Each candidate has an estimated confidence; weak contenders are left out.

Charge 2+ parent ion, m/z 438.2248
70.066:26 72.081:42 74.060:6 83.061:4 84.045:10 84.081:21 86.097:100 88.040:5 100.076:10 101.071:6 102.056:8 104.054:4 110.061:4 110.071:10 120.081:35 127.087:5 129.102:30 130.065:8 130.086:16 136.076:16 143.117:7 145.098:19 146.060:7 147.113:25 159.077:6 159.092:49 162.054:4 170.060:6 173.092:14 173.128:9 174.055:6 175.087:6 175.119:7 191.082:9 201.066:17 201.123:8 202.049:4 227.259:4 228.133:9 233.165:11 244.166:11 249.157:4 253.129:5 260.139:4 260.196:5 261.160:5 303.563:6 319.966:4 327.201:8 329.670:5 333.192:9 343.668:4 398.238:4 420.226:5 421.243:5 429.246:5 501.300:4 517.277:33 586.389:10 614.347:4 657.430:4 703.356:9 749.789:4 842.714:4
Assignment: ATWPSWK
Est. probability: 98%
Modified residues: none
Chemical formula: C43H58N10O10
Calculated mass: 874.4337 Da
Bond coverage: 5 of 6
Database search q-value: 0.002
Organism: Bos taurus
Annotation: 70.066: P immonium, 74.060: T immonium, 84.081: K-NH3 immonium, 129.102: y1-H2O, 130.086: y1-NH3, 145.098: a2, 147.113: y1, 159.092: W immonium, 173.092: b2, 333.192: y2, 343.668: y5-NH3(2+), 420.226: y3, 517.277: y4, 703.356: y5

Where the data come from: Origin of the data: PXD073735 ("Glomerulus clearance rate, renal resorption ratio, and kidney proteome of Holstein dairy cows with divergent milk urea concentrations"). Organism of origin: Bos taurus. The protease used was trypsin. Instrument = Q Exactive HF.